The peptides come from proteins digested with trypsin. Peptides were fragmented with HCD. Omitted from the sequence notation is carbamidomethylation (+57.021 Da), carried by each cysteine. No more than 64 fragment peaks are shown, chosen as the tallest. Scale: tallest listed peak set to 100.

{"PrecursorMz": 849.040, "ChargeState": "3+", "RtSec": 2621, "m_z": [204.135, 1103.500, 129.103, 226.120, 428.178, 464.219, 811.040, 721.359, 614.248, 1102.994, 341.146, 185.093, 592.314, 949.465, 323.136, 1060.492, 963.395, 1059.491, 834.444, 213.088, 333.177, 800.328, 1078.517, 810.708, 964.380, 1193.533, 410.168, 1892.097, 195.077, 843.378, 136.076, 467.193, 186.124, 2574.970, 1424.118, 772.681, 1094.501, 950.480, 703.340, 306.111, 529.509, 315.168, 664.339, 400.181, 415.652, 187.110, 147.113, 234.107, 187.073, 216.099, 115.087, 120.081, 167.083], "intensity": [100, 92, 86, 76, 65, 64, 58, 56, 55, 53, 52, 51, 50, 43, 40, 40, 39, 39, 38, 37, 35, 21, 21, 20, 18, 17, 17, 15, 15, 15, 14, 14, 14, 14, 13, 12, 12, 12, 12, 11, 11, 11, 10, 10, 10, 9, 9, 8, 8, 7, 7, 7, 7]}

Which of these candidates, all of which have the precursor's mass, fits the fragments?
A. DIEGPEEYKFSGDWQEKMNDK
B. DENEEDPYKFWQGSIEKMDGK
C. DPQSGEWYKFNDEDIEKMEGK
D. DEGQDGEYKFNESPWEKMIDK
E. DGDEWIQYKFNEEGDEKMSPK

(C)
b and y ions that find a matching peak: 4 for A, 2 for B, 18 for C, 2 for D and 1 for E.

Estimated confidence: strong
Peaks accounted for:
Imm-F 120.081
y1-H2O 129.103
Imm-Y 136.076
y1 147.113
a2 185.093
y2-H2O 186.124
int GE 187.073
y2-NH3 187.110
b2-H2O 195.077
y2 204.135
b2 213.088
int QS 216.099
int PQ 226.120
y3-H2O 315.168
b3-H2O 323.136
y3 333.177
b3 341.146
a4 400.181
b4-H2O 410.168
b4 428.178
y4 464.219
b5-H2O 467.193
y5 592.314
b6 614.248
y6-H2O 703.340
y6 721.359
b7 800.328
y20+++ 810.708
y7 834.444
p-NH3+++ 843.378
y8 949.465
b8 963.395
y17++ 1059.491
y9-H2O 1060.492
y9 1078.517
y18-NH3++ 1094.501
y18++ 1102.994
y18++ isotope 1103.500
y10 1193.533